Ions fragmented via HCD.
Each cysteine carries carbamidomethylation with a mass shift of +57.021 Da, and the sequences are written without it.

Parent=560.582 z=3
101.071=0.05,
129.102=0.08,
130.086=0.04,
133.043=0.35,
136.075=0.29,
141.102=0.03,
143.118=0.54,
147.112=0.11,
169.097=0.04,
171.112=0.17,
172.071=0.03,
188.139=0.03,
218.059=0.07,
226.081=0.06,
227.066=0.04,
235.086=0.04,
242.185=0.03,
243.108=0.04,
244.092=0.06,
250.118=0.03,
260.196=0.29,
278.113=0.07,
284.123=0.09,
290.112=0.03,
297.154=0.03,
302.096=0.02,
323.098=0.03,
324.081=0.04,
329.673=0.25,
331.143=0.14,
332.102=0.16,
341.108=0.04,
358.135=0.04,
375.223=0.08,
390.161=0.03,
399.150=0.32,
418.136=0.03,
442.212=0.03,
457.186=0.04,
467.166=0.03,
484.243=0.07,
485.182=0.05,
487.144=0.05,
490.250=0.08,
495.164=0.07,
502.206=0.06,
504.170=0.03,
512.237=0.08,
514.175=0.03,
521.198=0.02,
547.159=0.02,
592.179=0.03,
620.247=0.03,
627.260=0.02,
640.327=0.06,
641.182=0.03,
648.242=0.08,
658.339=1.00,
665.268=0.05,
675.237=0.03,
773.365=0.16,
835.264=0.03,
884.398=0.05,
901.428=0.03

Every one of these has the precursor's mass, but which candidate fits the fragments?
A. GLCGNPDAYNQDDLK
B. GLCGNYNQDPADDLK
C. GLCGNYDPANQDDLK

B fits best. The b and y ion matches total 7 for A, 12 for B and 8 for C.

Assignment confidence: 0.99
Explained peaks:
147.112  y1
260.196  y2
375.223  y3
490.250  y4
658.339  y6
329.673  y6++
773.365  y7
901.428  y8
171.112  b2
331.143  b3
502.206  b5
665.268  b6
129.102  y1-H2O
130.086  y1-NH3
242.185  y2-H2O
640.327  y6-H2O
884.398  y8-NH3
442.212  y8-H2O++
485.182  b5-NH3
648.242  b6-NH3
143.118  a2
141.102  internal PA-CO
169.097  internal PA
172.071  internal GN
218.059  internal CG
243.108  internal NQ
244.092  internal QD
250.118  internal NY-CO
278.113  internal NY
284.123  internal DPA
302.096  internal ADD
332.102  internal CGN
358.135  internal NQD
399.150  internal DPAD
495.164  internal CGNY
512.237  internal PADDL
521.198  internal YNQD
101.071  immonium Q
133.043  immonium C(cam)
136.075  immonium Y